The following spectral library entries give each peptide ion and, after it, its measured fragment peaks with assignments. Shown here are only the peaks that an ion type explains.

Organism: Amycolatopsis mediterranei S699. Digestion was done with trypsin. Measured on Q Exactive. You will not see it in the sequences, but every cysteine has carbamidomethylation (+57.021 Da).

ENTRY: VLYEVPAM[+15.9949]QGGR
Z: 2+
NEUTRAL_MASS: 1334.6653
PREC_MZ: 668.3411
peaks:
136.075=229 (imm Y)
175.119=45 (y1)
185.164=317 (a2)
213.159=304 (b2)
229.118=24 (internal-EV)
249.160=40 (internal-LY-CO)
265.117=83 (internal-YE-CO)
277.154=61 (internal-LY)
293.112=403 (internal-YE)
334.677=24 (y7-CH4SO^2)
366.675=144 (y7^2)
376.222=113 (b3)
392.181=138 (internal-YEV)
406.196=111 (internal-LYE)
416.210=50 (y8^2)
417.219=27 (y4)
477.270=57 (a4)
505.265=191 (b4)
564.256=21 (y5)
635.293=39 (y6)
715.317=23 (y7-NH3)
732.344=999 (y7)
767.411=109 (y8-CH4SO)
831.414=182 (y8)
896.451=94 (y9-CH4SO)
942.452=19 (y9-H2O)
960.454=141 (y9)
1059.520=127 (y10-CH4SO)
1123.519=166 (y10)
Reliability: secure, 99%

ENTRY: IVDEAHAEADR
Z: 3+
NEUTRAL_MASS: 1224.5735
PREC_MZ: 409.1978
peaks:
86.097=999 (imm L/I)
102.055=42 (imm E)
110.071=410 (imm H)
112.087=23 (imm R-NH3)
158.092=34 (y1-NH3)
175.119=284 (y1)
181.108=53 (internal-AH-CO)
185.164=330 (a2)
187.107=58 (internal-VD-CO)
209.103=97 (internal-AH)
213.159=42 (b2)
215.102=95 (internal-VD)
217.081=102 (internal-DE-CO)
245.076=128 (internal-DE)
290.145=15 (y2)
320.133=26 (internal-EAH-H2O)
338.147=24 (internal-EAH)
344.146=51 (internal-VDE)
349.662=159 (y6^2)
361.181=83 (y3)
385.182=37 (y7^2)
440.698=24 (y8-H2O^2)
453.172=38 (internal-DEAH)
490.225=113 (y4)
507.217=40 (y9^2)
561.261=307 (y5)
698.321=94 (y6)
769.358=37 (y7)
Reliability: secure, 99%

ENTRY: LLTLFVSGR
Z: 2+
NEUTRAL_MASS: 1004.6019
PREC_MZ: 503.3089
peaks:
72.081=73 (imm V)
86.097=999 (imm L/I)
120.081=63 (imm F)
175.121=39 (y1)
187.144=150 (internal-LT-CO)
199.180=533 (a2)
215.138=123 (internal-LT)
227.175=189 (b2)
310.212=152 (b3-H2O)
319.171=127 (y3)
328.221=74 (b3)
418.240=163 (y4)
565.309=589 (y5)
678.387=274 (y6)
779.441=611 (y7)
Reliability: secure, 99%

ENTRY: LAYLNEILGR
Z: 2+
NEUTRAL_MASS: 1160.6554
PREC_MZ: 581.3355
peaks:
86.097=940 (imm L/I)
136.076=999 (imm Y)
157.133=344 (a2)
175.118=55 (y1)
185.129=373 (b2)
232.142=71 (y2)
249.159=223 (internal-YL-CO)
277.155=58 (internal-YL)
345.224=201 (y3)
348.191=209 (b3)
458.308=232 (y4)
587.349=107 (y5)
701.394=961 (y6)
814.474=600 (y7)
977.551=407 (y8)
1048.563=207 (y9)
Reliability: secure, 99%